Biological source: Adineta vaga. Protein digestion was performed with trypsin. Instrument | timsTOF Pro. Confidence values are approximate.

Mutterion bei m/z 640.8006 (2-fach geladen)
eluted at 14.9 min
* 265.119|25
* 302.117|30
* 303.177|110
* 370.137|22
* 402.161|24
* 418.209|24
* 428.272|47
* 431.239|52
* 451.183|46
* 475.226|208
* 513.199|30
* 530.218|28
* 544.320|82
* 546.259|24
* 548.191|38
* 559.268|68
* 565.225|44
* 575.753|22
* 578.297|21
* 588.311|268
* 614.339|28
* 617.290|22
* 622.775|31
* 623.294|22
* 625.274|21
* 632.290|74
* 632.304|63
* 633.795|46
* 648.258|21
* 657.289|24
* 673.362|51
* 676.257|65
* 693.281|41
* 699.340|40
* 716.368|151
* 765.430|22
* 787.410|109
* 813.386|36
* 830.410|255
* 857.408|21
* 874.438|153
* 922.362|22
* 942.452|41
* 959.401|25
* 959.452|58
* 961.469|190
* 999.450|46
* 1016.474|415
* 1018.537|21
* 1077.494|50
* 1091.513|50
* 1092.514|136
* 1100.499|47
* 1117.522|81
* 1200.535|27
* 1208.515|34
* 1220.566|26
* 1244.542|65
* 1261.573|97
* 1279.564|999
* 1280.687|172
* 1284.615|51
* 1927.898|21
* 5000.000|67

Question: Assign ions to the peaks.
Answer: b3-H2O = 302.117 | y2 = 303.177 | y3 = 431.239 | y4 = 544.320 | parent-NH3^2+ = 632.290 | y5 = 673.362 | y6 = 787.410 | y7-NH3 = 857.408 | y7 = 874.438 | y8 = 961.469 | y9 = 1092.514

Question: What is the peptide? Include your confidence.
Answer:
1. TSMSSNELQQR: firm

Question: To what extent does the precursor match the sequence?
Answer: The deviation from the calculated m/z of 640.7986 is +3.1 ppm.